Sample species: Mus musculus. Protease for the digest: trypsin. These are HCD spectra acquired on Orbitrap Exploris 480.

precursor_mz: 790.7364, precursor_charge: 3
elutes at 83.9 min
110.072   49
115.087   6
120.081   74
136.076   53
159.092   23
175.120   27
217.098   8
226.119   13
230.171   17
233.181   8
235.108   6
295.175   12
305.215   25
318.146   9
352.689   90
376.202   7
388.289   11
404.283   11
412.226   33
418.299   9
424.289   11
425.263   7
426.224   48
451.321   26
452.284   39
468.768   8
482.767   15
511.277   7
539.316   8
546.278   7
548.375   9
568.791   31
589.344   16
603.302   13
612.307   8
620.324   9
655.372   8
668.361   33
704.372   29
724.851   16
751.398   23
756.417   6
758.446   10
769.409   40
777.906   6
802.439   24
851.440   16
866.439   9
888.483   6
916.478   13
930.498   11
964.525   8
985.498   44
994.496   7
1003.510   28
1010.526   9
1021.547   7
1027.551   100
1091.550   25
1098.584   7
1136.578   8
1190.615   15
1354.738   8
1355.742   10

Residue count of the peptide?
Number of residues: 16.

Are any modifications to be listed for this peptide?
Yes, it carries a TMTpro tag on the N-terminus and oxidation on M12.

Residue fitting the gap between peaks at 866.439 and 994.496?
The distance between the peaks is 128.057, which fits the residue mass of glutamine (Q), 128.059.

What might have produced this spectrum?
[TMTpro]-FSETFSLYPQFM[Oxidation]FHLR
Match confidence: secure

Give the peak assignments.
y1	175.120
y3	425.263
y6	866.439
y7	994.496
y8	1091.550
y8++	546.278
b1	452.284
b2	539.316
b3	668.361
b4	769.409
b5	916.478
b6	1003.510
y5-CH4SO	655.372
y6-CH4SO	802.439
y7-CH4SO	930.498
y8-CH4SO	1027.551
y9-CH4SO	1190.615
b4-H2O	751.398
b6-H2O	985.498
b7-H2O	1098.584
a1	424.289
a5	888.483
immonium H	110.072
immonium F	120.081
immonium Y	136.076
whole tag	305.215